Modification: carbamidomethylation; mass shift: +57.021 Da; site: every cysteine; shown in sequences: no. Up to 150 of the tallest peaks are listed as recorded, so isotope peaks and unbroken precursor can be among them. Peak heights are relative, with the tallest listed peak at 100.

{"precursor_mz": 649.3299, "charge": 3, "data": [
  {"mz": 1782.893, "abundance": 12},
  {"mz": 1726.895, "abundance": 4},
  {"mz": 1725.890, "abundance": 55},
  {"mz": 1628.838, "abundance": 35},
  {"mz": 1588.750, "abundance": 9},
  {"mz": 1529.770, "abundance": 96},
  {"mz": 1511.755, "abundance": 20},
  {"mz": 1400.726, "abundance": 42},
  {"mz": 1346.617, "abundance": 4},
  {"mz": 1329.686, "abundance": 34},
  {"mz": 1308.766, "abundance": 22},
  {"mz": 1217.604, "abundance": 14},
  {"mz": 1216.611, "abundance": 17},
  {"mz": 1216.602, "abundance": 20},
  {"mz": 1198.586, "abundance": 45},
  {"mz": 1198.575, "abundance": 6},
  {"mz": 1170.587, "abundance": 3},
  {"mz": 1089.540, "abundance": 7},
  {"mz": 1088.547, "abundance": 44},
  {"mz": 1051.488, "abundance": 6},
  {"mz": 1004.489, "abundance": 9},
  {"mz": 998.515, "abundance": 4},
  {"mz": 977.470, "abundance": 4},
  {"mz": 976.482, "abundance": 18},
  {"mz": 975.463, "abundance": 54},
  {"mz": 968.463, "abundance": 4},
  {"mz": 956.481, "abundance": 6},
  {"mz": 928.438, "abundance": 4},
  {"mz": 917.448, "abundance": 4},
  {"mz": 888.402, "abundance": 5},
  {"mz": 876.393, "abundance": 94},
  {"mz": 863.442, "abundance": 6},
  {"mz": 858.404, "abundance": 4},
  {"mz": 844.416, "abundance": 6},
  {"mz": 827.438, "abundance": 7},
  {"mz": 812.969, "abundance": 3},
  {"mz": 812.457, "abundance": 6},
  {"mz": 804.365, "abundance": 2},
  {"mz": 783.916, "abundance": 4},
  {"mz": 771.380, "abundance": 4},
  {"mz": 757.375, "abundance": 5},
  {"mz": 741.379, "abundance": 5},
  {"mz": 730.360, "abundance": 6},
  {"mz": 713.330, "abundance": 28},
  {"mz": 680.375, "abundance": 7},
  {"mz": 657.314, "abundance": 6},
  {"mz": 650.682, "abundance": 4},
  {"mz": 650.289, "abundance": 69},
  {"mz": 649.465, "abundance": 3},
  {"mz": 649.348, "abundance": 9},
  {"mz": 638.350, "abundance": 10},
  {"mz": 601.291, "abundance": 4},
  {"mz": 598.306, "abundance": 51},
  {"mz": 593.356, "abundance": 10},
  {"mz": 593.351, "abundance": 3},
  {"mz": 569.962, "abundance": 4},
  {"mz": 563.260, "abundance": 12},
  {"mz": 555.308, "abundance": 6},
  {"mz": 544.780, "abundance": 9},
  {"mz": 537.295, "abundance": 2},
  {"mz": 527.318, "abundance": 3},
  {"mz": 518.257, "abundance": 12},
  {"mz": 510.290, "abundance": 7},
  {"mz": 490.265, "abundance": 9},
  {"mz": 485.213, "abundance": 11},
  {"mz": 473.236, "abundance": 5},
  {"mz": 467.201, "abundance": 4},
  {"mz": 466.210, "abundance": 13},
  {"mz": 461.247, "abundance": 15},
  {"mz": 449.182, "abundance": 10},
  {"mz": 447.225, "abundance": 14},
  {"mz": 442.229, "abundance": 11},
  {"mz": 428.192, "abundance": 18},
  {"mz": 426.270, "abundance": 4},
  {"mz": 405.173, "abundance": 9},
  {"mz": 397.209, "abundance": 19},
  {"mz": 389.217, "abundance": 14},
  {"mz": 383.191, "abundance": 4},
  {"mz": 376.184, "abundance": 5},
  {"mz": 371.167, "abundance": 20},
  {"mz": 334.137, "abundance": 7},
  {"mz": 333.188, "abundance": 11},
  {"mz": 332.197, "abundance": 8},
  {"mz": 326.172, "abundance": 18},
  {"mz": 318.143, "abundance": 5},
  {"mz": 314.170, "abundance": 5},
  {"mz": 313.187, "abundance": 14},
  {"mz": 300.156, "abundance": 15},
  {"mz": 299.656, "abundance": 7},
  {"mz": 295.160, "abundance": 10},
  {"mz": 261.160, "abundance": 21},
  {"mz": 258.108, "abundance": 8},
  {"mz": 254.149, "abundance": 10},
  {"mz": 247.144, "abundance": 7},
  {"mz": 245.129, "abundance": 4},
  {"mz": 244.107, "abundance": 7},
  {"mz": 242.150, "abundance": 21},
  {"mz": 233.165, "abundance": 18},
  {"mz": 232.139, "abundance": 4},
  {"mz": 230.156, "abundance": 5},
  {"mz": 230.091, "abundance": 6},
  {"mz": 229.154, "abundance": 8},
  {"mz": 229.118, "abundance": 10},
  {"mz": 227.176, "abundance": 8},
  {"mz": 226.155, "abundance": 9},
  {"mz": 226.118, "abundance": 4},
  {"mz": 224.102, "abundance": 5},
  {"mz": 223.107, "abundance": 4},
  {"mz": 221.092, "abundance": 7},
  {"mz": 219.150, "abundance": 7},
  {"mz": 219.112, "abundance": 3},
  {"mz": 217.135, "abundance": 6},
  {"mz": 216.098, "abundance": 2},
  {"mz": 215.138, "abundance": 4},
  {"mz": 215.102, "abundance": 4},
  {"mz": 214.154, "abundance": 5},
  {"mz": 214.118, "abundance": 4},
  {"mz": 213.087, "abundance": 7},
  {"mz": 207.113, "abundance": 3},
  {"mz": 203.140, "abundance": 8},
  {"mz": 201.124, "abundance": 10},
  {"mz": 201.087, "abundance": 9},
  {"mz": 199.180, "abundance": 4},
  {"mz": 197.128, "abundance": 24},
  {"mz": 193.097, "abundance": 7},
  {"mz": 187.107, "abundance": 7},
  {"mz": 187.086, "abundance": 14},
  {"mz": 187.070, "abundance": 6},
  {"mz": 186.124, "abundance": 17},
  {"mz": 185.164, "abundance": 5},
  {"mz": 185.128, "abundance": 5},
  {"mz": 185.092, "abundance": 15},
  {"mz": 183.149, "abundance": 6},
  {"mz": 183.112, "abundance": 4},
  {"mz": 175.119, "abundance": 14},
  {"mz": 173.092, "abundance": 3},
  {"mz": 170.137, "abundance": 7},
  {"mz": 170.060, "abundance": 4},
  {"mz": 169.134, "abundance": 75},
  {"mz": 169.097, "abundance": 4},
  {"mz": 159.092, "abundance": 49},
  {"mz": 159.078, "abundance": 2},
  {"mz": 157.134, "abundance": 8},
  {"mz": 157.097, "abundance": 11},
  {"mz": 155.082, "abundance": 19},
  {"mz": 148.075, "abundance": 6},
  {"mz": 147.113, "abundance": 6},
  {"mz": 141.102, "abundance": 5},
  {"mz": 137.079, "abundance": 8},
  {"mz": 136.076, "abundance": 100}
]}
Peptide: YGPVEAIQIVYDHQTGR
Conf.: 99%
Modified residues: none
Molecular formula: C87H132N24O27
Bonds covered: 15 of 16
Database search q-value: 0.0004
Protein: RRM domain-containing protein (NEMVEDRAFT_v1g94276, A7RUS7)
Location: 118-134
Species: Nematostella vectensis
Neutral mass: 1944.968 Da
Order not shown by the fragments: Y1-G2
Peaks accounted for: 136.076 [Imm-Y], 137.079 [Imm-Y iso1], 155.082 [int GP], 157.134 [int AI-CO], 159.078 [int TG], 169.134 [int PV-CO], 170.137 [int PV-CO iso1], 173.092 [int EA-CO], 175.119 [y1], 185.128 [int AI], 193.097 [a2], 197.128 [int PV], 201.087 [int EA], 201.124 [int VE-CO], 214.154 [int IQ-CO], 221.092 [b2], 229.118 [int VE], 232.139 [y2], 242.150 [int IQ], 254.149 [int GPV], 299.656 [y5++], 300.156 [int VEA], 313.187 [int AIQ], 314.170 [int EAI], 318.143 [b3], 326.172 [int PVE], 333.188 [y3], 383.191 [int GPVE], 397.209 [int PVEA], 426.270 [int AIQI], 442.229 [int EAIQ], 461.247 [y4], 510.290 [int PVEAI], 544.780 [y9++], 598.306 [y5], 638.350 [int PVEAIQ], 713.330 [y6], 863.442 [y15++], 876.393 [y7], 975.463 [y8], 1088.547 [y9], 1198.586 [y10-H2O], 1216.611 [y10], 1217.604 [y10 iso1], 1329.686 [y11], 1400.726 [y12], 1511.755 [y13-H2O], 1529.770 [y13], 1628.838 [y14], 1725.890 [y15], 1726.895 [y15 iso1]

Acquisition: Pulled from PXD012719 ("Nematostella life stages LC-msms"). The sample was prepared from Nematostella vectensis. Cleaved with trypsin. Instrument of acquisition: Q Exactive. The software merged each recognised isotope cluster into one peak at charge 1.